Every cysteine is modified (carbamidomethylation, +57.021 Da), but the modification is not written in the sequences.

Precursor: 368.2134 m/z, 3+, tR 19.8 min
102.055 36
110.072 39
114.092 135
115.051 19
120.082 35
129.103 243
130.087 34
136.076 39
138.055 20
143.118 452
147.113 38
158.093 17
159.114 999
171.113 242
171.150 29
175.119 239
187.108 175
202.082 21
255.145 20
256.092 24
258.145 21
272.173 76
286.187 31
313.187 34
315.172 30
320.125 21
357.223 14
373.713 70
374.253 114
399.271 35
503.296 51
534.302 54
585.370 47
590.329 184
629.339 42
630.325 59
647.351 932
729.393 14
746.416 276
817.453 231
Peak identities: 175.12 (y(1) +R), 374.25 (y(3) +AK), 503.30 (y(4) +E), 590.33 (y(5) +S), 647.35 (y(6) +G), 746.42 (y(7) +V), 373.71 (y(7) 2+), 817.45 (y(8) +A), 187.11 (b(2) +SV), 158.09 (y(1)-NH3), 286.19 (y(2)-NH3), 357.22 (y(3)-NH3), 629.34 (y(6)-H2O), 630.33 (y(6)-NH3), 315.17 (y(6)-H2O 2+), 729.39 (y(7)-NH3), 159.11 (a(2)), 143.12 (internal-VA-CO), 171.11 (internal-VA), 102.06 (imm. E)
Sequence: SVVAVGSEAKR
Conf.: 99%
Modifications: none | Formula: C46H83N15O16 | Theoretical neutral mass: 1101.6142 Da | Precursor mass error: +3.8 ppm | Share of listed intensity explained: 81% | Bonds covered: 8 of 10 | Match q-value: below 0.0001 | Neutral mass: 1101.618 Da | Stretches of unproven order: S1-V2, A9-K10

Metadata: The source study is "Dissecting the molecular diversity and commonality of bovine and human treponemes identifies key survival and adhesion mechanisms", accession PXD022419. Sample conditions: material: cell pellet. The peptides result from digestion with trypsin. The experiment used Q Exactive as its mass spectrometer.